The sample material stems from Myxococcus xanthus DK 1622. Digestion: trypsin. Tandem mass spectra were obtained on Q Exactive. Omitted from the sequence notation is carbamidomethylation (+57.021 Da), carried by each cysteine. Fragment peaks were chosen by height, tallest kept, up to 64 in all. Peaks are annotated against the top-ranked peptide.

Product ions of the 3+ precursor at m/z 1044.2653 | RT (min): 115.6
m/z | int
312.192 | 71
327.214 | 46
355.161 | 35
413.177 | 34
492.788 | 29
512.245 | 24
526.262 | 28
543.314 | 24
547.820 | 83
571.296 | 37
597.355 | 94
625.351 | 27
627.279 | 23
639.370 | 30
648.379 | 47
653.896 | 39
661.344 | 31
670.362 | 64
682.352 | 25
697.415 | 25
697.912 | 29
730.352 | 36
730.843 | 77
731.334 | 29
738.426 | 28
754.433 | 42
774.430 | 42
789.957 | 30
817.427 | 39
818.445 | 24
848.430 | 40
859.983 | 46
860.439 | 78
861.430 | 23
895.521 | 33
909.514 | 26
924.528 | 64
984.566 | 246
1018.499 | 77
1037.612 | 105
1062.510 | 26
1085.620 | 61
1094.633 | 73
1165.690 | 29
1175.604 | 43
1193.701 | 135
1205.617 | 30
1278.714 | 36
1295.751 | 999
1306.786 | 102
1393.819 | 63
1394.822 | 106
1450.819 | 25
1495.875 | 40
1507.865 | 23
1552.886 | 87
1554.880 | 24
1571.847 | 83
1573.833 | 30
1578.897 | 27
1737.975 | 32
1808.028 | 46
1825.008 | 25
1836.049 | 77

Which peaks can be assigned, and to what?
312.192 internal-PLT, 327.214 b3, 492.788 y8^2+, 543.314 y9^2+, 547.820 b12^2+, 597.355 b13^2+, 639.370 y11-H2O^2+, 648.379 y11^2+, 653.896 b14^2+, 661.344 y5, 697.415 b15^2+, 697.912 y12^2+, 738.426 b8, 754.433 b17^2+, 774.430 y6, 789.957 b18^2+, 859.983 b20-H2O^2+, 909.514 b21-H2O^2+, 924.528 b10, 984.566 y8, 1037.612 b11, 1085.620 y9, 1094.633 b12, 1193.701 b13, 1278.714 y11-NH3, 1295.751 y11, 1306.786 b14, 1393.819 b15, 1394.822 y12, 1495.875 y13, 1507.865 b17, 1552.886 y14, 1578.897 b18, 1737.975 y17, 1825.008 y18, 1836.049 b21

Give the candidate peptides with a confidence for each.
AVRPGGTVSVIGVLSGGAGTVPLTPILMQNLR (prob. 99%)

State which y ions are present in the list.
y5, y6, y8, y9, y11, y12, y13, y14, y17 and y18.